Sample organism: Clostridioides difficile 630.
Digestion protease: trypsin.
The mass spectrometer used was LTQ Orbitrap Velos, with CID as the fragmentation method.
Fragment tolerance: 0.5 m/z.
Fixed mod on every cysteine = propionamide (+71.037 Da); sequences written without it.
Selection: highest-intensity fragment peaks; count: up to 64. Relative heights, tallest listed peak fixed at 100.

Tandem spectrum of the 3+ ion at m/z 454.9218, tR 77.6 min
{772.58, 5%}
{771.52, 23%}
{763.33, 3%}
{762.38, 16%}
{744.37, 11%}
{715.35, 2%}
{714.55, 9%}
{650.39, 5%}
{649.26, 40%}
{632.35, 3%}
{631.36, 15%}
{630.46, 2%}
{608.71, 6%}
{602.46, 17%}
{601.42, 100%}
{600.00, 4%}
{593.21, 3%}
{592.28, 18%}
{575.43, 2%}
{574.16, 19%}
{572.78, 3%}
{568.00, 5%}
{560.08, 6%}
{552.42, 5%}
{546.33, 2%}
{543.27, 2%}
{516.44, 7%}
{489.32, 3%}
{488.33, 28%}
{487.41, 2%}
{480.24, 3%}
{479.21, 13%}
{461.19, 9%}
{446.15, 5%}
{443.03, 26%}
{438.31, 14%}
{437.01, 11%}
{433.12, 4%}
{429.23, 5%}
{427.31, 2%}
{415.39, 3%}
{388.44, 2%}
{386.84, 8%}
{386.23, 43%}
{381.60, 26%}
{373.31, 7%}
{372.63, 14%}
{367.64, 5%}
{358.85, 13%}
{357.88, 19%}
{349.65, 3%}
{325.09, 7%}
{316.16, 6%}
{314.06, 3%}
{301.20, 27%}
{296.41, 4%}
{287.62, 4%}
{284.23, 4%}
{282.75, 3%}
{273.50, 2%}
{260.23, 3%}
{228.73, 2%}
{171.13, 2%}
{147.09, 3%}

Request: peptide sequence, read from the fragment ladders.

The precursor ion at m/z 454.9218 carries charge 3+, so its neutral mass is 1361.744 Da.

Starting from water plus a proton (19.018), the y series reads from the C-terminus:
y1 147.09: +128.07 = K/Q
y2 260.23: +113.14 = L/I
y3 373.31: +113.08 = L/I
y4 488.33: +115.02 = D
y5 601.42: +113.09 = L/I
y6 714.55: +113.13 = L/I
y7 771.52: +56.97 = G
Interval from the last y ion to the full peptide (MH+): 591.23 = an unread stretch

b-ion series, N-terminus onward, starting at 1.007 (a proton):
b 479.21: +478.20 = an unread stretch
b 592.28: +113.07 = L/I
b 649.26: +56.98 = G
b 762.38: +113.12 = L/I

From these steps alone: [478.20 Da]LGLLDLL(K/Q). Mass does not tell L from I, so L stands for either.

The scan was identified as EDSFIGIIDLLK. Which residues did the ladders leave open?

478.20 = EDSF (calculated 478.170)
The whole peptide comes to 1361.744 Da, against 1361.744 measured.

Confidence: 0.99
Peak labels: 147.09 y(1), 260.23 y(2), 301.20 y(5)(2+), 357.88 y(6)(2+), 372.63 b(7)-H2O(2+), 373.31 y(3), 381.60 b(7)(2+), 386.23 y(7)(2+), 438.31 b(8)(2+), 443.03 y(8)(2+), 461.19 b(4)-H2O, 479.21 b(4), 480.24 b(4) 13C, 488.33 y(4), 489.32 y(4) 13C, 516.44 y(9)(2+), 592.28 b(5), 593.21 b(5) 13C, 601.42 y(5), 602.46 y(5) 13C, 649.26 b(6), 650.39 b(6) 13C, 714.55 y(6), 744.37 b(7)-H2O, 762.38 b(7), 763.33 b(7) 13C, 771.52 y(7), 772.58 y(7) 13C